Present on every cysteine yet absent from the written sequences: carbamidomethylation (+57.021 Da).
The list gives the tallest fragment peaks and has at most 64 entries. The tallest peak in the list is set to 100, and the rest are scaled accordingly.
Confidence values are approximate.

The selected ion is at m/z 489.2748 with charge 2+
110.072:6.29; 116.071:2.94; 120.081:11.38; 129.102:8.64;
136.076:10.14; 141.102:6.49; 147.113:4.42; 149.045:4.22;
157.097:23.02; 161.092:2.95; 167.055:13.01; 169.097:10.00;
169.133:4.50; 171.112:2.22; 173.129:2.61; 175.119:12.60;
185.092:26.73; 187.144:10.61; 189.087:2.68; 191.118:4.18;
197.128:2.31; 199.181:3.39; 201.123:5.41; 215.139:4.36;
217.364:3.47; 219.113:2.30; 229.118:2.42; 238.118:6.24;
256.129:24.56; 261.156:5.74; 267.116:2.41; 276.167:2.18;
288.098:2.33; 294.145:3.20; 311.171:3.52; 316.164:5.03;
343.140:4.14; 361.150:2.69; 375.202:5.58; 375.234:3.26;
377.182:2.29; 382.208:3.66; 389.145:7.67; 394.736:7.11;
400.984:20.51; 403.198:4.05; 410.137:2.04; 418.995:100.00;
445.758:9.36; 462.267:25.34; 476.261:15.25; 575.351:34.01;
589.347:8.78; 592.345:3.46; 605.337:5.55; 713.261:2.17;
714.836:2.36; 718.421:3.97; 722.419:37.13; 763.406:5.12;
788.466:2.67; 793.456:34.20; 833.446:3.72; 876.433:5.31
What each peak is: 175.119 (y1 +R) | 375.234 (y3 +SL) | 462.267 (y4 +S) | 575.351 (y5 +I) | 722.419 (y6 +F) | 793.456 (y7 +A) | 445.758 (y8++ +P) | 185.092 (b2 +SP) | 256.129 (b3 +A) | 403.198 (b4 +F) | 238.118 (b3-H2O) | 157.097 (a2) | 375.202 (a4) | 141.102 (internal PA-CO) | 169.097 (internal PA) | 173.129 (internal IS-CO) | 191.118 (internal AF-CO) | 201.123 (internal IS) | 219.113 (internal AF) | 316.164 (internal PAF) | 120.081 (F immonium)
Sequence: SPAFISSLR
How sure: 99%
Mods: none | Formula: C44H72N12O13 | Calculated mass: 976.5342 Da | Mass error: +0.9 ppm | Matched intensity: 48% | Bond coverage: 7 of 8 | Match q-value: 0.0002 | From protein: AP complex subunit beta (A0A0F7SUV4) | Location: 174-182 | Neutral mass: 976.535 Da

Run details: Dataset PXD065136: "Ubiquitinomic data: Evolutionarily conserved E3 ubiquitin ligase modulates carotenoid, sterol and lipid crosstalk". Source organism: Phaffia rhodozyma. Protein digestion was performed with trypsin. Acquisition: HCD on Q Exactive HF-X.